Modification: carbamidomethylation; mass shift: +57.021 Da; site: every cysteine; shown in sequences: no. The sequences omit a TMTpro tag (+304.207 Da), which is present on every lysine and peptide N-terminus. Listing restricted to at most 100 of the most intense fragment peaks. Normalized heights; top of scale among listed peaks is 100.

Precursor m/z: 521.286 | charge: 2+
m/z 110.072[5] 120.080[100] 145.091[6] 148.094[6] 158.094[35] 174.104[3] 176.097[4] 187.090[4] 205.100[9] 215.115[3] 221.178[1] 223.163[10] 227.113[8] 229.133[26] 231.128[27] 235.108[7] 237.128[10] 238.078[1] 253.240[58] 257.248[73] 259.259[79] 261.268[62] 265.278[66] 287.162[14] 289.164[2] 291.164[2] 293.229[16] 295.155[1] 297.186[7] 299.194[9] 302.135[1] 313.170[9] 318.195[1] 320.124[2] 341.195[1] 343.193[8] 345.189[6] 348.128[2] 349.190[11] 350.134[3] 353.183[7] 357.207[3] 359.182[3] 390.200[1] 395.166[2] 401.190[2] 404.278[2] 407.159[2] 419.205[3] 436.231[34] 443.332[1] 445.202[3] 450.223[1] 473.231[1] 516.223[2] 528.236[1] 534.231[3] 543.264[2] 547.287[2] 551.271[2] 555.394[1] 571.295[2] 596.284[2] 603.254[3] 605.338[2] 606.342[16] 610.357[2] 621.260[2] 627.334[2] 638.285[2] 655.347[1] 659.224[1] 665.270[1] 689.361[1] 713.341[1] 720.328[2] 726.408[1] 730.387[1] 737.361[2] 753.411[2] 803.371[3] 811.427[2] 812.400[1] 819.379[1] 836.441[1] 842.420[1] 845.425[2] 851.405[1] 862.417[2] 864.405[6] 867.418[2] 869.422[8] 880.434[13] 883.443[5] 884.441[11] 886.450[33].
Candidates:
1) VSDFGGR | 0.70
2) something else | 0.30
Precursor neutral mass: 1040.557 Da
Identified fragments:
mz,ion
289.164,y3
436.231,y4
638.285,y6
404.278,b1
606.342,b3
753.411,b4
158.094,y1-NH3
215.115,y2-NH3
419.205,y4-NH3
534.231,y5-NH3
621.260,y6-NH3
320.124,int. DFG
350.134,int. SDF
407.159,int. SDFG
120.080,imm. F

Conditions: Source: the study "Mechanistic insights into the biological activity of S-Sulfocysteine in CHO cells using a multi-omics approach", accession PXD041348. Organism(s): Cricetulus griseus. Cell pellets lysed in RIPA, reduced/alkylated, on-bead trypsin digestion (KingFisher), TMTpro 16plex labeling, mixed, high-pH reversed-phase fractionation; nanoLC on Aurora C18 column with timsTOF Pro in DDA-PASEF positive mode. Sample details: run type: fraction series; strain: CHO-K1 GS; material: cells; extract: tryptic peptides, high pH reversed-phase fraction; fraction: fraction 2. Enzyme: trypsin. The spectra were recorded on timsTOF Pro.